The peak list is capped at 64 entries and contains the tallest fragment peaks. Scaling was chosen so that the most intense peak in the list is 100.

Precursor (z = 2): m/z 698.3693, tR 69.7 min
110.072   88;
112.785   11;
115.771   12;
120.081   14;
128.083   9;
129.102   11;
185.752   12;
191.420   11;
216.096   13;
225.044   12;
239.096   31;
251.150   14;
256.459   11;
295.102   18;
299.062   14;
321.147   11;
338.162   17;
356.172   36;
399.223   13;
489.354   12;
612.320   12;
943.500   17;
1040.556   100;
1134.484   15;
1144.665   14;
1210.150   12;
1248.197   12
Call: AFHPFIAGPYNR[+6.0201]
Estimated confidence: 0.65
What each peak is: y9+ (1040.556), Imm-H (110.072), b3+ (356.172), y8+ (943.500), b3-H2O+ (338.162), Imm-F (120.081), y5+ (612.320)

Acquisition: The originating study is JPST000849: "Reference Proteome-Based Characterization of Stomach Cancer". The sample was prepared from Homo sapiens. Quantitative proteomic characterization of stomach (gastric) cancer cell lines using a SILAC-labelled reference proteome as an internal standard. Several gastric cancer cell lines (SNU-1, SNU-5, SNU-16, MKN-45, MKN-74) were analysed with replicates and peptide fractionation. The peptides come from proteins digested with trypsin. Mass spectrometer Q Exactive, fragmentation HCD.